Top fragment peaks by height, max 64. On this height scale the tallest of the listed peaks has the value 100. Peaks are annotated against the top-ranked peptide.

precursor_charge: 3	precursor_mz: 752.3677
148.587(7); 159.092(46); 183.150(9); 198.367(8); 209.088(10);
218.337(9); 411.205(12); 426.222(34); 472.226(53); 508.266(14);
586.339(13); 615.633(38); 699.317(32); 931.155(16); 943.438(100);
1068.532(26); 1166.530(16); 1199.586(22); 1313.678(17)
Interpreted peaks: 426.222 y4, 699.317 y7, 943.438 y9, 472.226 y9++, 615.633 y16+++, 411.205 b3, 1068.532 b8, 1199.586 b9, 159.092 imm W
Peptide: (pyro)-QIWPLFHYMLPFSADHGGR 90%
Calculated monoisotopic mass: 2254.0782 Da
Mass error: +1.4 ppm
Backbone bonds with an ion: 6 of 18
From protein: Probable alpha,alpha-trehalose-phosphate synthase [UDP-forming] 7 (TPS7, Q9LMI0)
Location: 151-169

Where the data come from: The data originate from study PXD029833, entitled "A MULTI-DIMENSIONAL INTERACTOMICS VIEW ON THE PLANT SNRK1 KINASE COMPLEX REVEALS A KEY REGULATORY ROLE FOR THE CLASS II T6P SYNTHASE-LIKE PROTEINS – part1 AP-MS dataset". Species sampled: Arabidopsis thaliana. The peptides result from digestion with trypsin.